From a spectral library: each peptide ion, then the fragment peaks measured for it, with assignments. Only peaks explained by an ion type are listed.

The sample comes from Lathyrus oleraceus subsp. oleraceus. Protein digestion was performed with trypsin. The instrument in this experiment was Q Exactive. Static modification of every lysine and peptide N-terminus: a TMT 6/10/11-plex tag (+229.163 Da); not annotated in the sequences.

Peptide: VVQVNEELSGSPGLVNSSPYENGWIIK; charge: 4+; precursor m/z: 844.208
productMz:1371.730 i:0.107 annotation:b11
productMz:1348.743 i:0.089 annotation:y9
productMz:1140.645 i:0.144 annotation:b8
productMz:1027.562 i:0.738 annotation:b7
productMz:999.567 i:0.085 annotation:a7
productMz:959.590 i:0.112 annotation:y6
productMz:898.519 i:0.709 annotation:b6
productMz:870.526 i:0.084 annotation:a6
productMz:788.523 i:0.116 annotation:y4
productMz:769.476 i:0.419 annotation:b5
productMz:655.434 i:0.625 annotation:b4
productMz:627.440 i:0.081 annotation:a4
productMz:602.444 i:0.623 annotation:y3
productMz:561.232 i:0.048 annotation:int PYENG
productMz:556.365 i:0.875 annotation:b3
productMz:489.359 i:1.000 annotation:y2
productMz:428.307 i:0.383 annotation:b2
productMz:390.165 i:0.110 annotation:int PYE
productMz:376.276 i:0.874 annotation:y1
productMz:367.233 i:0.092 annotation:int PGLV
productMz:358.150 i:0.051 annotation:int NGW
productMz:329.238 i:0.286 annotation:b1
productMz:301.243 i:0.113 annotation:a1
productMz:268.165 i:0.243 annotation:int PGL
productMz:261.123 i:0.100 annotation:int PY
productMz:259.093 i:0.065 annotation:int EE
productMz:244.093 i:0.197 annotation:int NE
productMz:242.114 i:0.061 annotation:int GSP
productMz:233.128 i:0.178 annotation:int PY-CO
productMz:230.170 i:0.623 annotation:cleaved tag
productMz:226.082 i:0.065 annotation:int NE-H2O
productMz:216.099 i:0.067 annotation:int NE-CO
productMz:214.119 i:0.103 annotation:int VN
productMz:201.123 i:0.068 annotation:int LS
productMz:159.092 i:0.361 annotation:immonium W
productMz:155.081 i:0.232 annotation:int PG
productMz:136.075 i:0.176 annotation:immonium Y
Match confidence: confident, 99%

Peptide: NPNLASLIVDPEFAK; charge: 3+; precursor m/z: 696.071
productMz:1052.633 i:0.063 annotation:b8
productMz:1034.578 i:0.036 annotation:y7
productMz:939.547 i:0.317 annotation:b7
productMz:935.503 i:0.088 annotation:y6
productMz:921.532 i:0.146 annotation:b7-H2O
productMz:911.553 i:0.111 annotation:a7
productMz:826.462 i:0.853 annotation:b6
productMz:820.476 i:0.783 annotation:y5
productMz:808.451 i:1.000 annotation:b6-H2O
productMz:798.467 i:0.084 annotation:a6
productMz:739.430 i:0.508 annotation:b5
productMz:723.424 i:0.236 annotation:y4
productMz:722.403 i:0.030 annotation:b5-NH3
productMz:711.436 i:0.026 annotation:a5
productMz:705.412 i:0.061 annotation:y4-H2O
productMz:668.392 i:0.712 annotation:b4
productMz:640.400 i:0.130 annotation:a4
productMz:594.381 i:0.586 annotation:y3
productMz:555.309 i:0.945 annotation:b3
productMz:527.315 i:0.058 annotation:a3
productMz:447.313 i:0.475 annotation:y2
productMz:441.265 i:0.044 annotation:b2
productMz:410.742 i:0.030 annotation:y5^2
productMz:376.275 i:0.514 annotation:y1
productMz:374.171 i:0.060 annotation:int PEF
productMz:344.213 i:0.490 annotation:b1
productMz:342.129 i:0.074 annotation:int DPE
productMz:325.187 i:0.029 annotation:int PNL
productMz:324.118 i:0.022 annotation:int DPE-H2O
productMz:316.218 i:0.076 annotation:a1
productMz:230.170 i:0.458 annotation:cleaved tag
productMz:227.175 i:0.019 annotation:int LI
productMz:227.102 i:0.242 annotation:int PE
productMz:213.086 i:0.045 annotation:int DP
productMz:212.103 i:0.066 annotation:int PN
productMz:201.123 i:0.032 annotation:int SL
productMz:199.180 i:0.027 annotation:int LI-CO
productMz:199.108 i:0.188 annotation:int PE-CO
productMz:185.092 i:0.048 annotation:int DP-CO
productMz:173.129 i:0.023 annotation:int SL-CO
productMz:120.081 i:0.070 annotation:immonium F
Match confidence: confident, 99%

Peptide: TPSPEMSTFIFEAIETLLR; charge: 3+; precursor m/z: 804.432
productMz:1351.761 i:0.040 annotation:y11
productMz:1207.587 i:0.084 annotation:b9
productMz:1204.694 i:0.139 annotation:y10
productMz:1179.593 i:0.048 annotation:a9
productMz:1091.609 i:0.343 annotation:y9
productMz:1060.519 i:0.093 annotation:b8
productMz:1042.505 i:0.240 annotation:b8-H2O
productMz:959.472 i:0.091 annotation:b7
productMz:944.540 i:0.185 annotation:y8
productMz:941.458 i:0.154 annotation:b7-H2O
productMz:872.439 i:0.137 annotation:b6
productMz:815.498 i:0.232 annotation:y7
productMz:744.463 i:0.149 annotation:y6
productMz:741.398 i:1.000 annotation:b5
productMz:713.404 i:0.099 annotation:a5
productMz:631.378 i:0.107 annotation:y5
productMz:515.303 i:0.362 annotation:b3
productMz:502.335 i:0.176 annotation:y4
productMz:497.293 i:0.132 annotation:b3-H2O
productMz:401.287 i:0.060 annotation:y3
productMz:348.155 i:0.097 annotation:int FEA
productMz:331.218 i:0.222 annotation:b1
productMz:303.223 i:0.060 annotation:a1
productMz:277.118 i:0.112 annotation:int FE
productMz:271.176 i:0.077 annotation:y2-NH3
productMz:261.160 i:0.042 annotation:int FI
productMz:249.123 i:0.071 annotation:int TF
productMz:233.165 i:0.094 annotation:int FI-CO
productMz:230.170 i:0.135 annotation:cleaved tag
productMz:227.175 i:0.045 annotation:int LL
productMz:227.103 i:0.094 annotation:int PE
productMz:221.129 i:0.046 annotation:int TF-CO
productMz:199.108 i:0.042 annotation:int PE-CO
productMz:185.129 i:0.040 annotation:int AI
productMz:175.118 i:0.280 annotation:y1
productMz:120.081 i:0.615 annotation:immonium F
Match confidence: confident, 99%